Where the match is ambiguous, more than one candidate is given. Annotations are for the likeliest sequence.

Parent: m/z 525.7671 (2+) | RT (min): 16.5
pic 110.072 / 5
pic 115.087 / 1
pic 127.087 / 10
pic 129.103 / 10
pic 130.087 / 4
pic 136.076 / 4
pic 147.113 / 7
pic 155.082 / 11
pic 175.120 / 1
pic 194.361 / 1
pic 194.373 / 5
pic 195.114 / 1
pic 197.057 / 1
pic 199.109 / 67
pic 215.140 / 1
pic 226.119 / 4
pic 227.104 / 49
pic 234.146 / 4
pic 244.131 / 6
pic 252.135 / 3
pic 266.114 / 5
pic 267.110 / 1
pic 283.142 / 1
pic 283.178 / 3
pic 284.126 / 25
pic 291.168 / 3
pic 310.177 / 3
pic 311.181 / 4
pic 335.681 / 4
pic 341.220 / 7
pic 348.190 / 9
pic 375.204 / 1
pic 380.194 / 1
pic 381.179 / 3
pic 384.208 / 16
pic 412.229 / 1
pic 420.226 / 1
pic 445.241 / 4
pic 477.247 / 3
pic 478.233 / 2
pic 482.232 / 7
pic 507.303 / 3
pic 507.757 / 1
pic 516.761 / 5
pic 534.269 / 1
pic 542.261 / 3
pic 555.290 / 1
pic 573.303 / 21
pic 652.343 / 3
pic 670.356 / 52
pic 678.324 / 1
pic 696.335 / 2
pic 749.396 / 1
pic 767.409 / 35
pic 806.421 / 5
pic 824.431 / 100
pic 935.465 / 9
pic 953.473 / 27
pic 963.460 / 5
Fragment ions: [(127.09, "int. GP-CO"), (129.10, "y1-H2O"), (130.09, "y1-NH3"), (147.11, "y1"), (155.08, "int. GP"), (195.11, "int. PP"), (199.11, "a2"), (226.12, "int. PQ"), (227.10, "b2"), (234.15, "y2"), (252.14, "int. GPP"), (266.11, "b3-H2O"), (283.14, "int. PQG"), (284.13, "b3"), (291.17, "y3"), (335.68, "y7^2"), (348.19, "y4"), (375.20, "y8-H2O^2"), (380.19, "int. PPQG"), (381.18, "b4"), (384.21, "y8^2"), (420.23, "int. PPPQ"), (477.25, "int. PPPQG"), (478.23, "b5"), (516.76, "p-H2O^2"), (534.27, "int. PPPQGG"), (555.29, "y6-H2O"), (573.30, "y6"), (652.34, "y7-H2O"), (670.36, "y7"), (749.40, "y8-H2O"), (767.41, "y8"), (806.42, "y9-H2O"), (824.43, "y9"), (935.47, "y10-H2O"), (953.47, "y10")]
Suggested sequence: PQ(deam)GPPPQGGSK
Estimated probability: 0.99
Competing matches: none close
Mass error: +5.2 ppm; Matched intensity: 87%; Bonds covered: 9 of 10; Neutral mass: 1049.520 Da

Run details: Species sampled: Homo sapiens. The protease here was trypsin. Fragmentation was done with HCD.